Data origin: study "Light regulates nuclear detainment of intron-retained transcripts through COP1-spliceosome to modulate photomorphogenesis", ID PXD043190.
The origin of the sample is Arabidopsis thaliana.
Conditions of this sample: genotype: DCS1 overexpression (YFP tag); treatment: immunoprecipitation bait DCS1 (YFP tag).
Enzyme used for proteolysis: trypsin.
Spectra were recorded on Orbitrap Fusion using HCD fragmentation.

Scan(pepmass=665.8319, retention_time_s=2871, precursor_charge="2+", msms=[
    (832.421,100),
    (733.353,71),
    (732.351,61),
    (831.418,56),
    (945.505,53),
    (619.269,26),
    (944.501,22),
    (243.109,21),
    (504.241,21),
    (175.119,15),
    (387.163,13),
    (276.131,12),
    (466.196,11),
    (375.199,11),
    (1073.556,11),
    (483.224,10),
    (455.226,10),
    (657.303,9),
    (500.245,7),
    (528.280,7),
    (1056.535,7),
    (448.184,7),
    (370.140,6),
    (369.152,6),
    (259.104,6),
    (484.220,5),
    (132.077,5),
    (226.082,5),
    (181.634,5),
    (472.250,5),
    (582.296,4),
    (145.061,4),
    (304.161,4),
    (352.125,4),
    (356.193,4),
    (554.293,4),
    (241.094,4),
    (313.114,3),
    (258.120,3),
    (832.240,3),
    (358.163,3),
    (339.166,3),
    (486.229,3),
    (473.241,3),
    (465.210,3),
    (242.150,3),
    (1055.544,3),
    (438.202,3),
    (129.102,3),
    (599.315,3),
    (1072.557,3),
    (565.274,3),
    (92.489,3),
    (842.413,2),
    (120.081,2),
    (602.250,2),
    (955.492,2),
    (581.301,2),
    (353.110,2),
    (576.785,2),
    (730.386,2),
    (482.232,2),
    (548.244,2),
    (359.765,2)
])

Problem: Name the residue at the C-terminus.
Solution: It is arginine (R).

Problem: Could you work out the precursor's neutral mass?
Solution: Take the m/z, subtract 1.00728, multiply what remains by 2, and you get 1329.649 Da.

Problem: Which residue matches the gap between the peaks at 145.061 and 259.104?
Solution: It works out to 114.043, which fits asparagine (N) (residue mass 114.043).

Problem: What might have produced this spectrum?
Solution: GSNQLVLDEAER
Confidence: 0.99
Not ruled out: n/a

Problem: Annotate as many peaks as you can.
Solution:
b2 145.061
y1 175.119
b3-H2O 241.094
internal QL 242.150
internal NQ 243.109
b3 259.104
y2 304.161
internal NQL 356.193
y6-NH3²⁺ 358.163
b4-H2O 369.152
b4-NH3 370.140
y3 375.199
b4 387.163
a5 472.250
b5-H2O 482.232
b5-NH3 483.224
y4-H2O 486.229
b5 500.245
y4 504.241
b6-H2O 581.301
b6 599.315
y5 619.269
y6 732.351
y7 831.418
y8 944.501
y9-NH3 1055.544
y9 1072.557